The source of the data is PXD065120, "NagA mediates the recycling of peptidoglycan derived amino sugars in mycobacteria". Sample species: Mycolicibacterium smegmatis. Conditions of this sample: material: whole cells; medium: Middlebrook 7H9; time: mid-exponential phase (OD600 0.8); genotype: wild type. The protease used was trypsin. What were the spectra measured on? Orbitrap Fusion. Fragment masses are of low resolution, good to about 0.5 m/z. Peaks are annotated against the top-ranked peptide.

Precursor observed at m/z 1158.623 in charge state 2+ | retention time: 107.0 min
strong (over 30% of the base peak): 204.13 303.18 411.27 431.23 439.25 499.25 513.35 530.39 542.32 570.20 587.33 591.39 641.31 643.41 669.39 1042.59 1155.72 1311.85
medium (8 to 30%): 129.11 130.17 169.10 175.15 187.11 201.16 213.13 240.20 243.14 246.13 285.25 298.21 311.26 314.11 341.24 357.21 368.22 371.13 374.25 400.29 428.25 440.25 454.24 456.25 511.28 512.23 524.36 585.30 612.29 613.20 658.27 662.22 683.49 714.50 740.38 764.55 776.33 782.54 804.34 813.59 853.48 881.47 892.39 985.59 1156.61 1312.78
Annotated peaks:
- y2 +GK, 204.13
- y3 +V, 303.18
- y4 +A, 374.25
- y5 +G, 431.23
- y6 +V, 530.39
- y7 +L, 643.41
- y8 +A, 714.50
- y9 +V, 813.59
- y11 +GD, 985.59
- y12 +G, 1042.59
- y13 +L, 1155.72
- y15 +GV, 1311.85
- b6, 456.25
- b7 +M, 587.33
- b8 +A, 658.27
- b10 +YA, 892.39
- y1-H2O, 129.11
- y2-NH3, 187.11
- y4-NH3, 357.21
- y6-NH3, 513.35
- b6-NH3, 439.25
- b7-NH3, 570.20
- b8-NH3, 641.31
- b9-NH3, 804.34
- a6, 428.25
- b4 or y3-H2O, 285.25
- y13 isotope, 1156.61
- y15 isotope, 1312.78
Best match: GGVAGNMAYAIGVLGGDVALVGAVGK [99%]
Mods: none; Formula: C102H170N28O31S; Monoisotopic mass: 2315.2308 Da; Share of listed intensity explained: 53%; Bond coverage: 16 of 25; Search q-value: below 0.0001; Protein match: Adenosine kinase (MSMEG_4270, A0R059); Protein positions: 47-72; Protein's organism: Mycolicibacterium smegmatis; Residues the ladder does not order: G1-N6, Y9-A10, G12-V13, G16-D17, G25-K26